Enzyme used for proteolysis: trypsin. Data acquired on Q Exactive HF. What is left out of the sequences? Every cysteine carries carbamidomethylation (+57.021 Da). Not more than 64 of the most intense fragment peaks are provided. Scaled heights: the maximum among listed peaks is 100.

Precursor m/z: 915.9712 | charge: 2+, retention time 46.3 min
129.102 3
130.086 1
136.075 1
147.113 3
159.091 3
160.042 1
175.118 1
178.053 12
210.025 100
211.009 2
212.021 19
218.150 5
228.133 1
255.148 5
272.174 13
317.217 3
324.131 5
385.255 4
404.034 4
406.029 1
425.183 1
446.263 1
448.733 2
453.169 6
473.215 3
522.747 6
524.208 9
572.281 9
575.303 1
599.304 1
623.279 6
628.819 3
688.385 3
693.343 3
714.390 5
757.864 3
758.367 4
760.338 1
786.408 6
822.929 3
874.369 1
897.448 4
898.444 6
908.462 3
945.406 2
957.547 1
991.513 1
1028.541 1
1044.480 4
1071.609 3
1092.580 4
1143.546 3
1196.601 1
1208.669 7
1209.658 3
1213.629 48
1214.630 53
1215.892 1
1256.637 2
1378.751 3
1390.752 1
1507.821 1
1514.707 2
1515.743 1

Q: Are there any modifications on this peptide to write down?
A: No, none.

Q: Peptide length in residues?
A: Peptide length = 17 residues.

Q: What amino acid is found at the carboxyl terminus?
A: It is lysine (K).

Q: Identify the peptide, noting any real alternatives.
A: DAHEAVHNAVVLEEVAK (very high)

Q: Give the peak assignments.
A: b11^2 (572.281); b5 (524.208); y11 (1208.669); b6 (623.279); b4 (453.169); b10^2 (522.747); b3 (324.131); y2 (218.150); b10 (1044.480); b14^2 isotope (758.367); b13^2 (693.343); y1-H2O (129.102); b14^2 (757.864); b12^2 (628.819); y6 (688.385); y15^2 (822.929); y1 (147.113); b9^2 (473.215); y13 (1378.751); b11 (1143.546); y10 (1071.609); y3 (317.217); b9 (945.406); b14 (1514.707); b12 (1256.637); y1-NH3 (130.086); b7 (760.338); y4 (446.263); y9 (957.547); y14 (1507.821); b8 (874.369); y5 (575.303)

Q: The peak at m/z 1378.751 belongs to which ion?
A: For m/z 1378.751, the assignment is y13: the last 13 residues (AVHNAVVLEEVAK), charge 1+.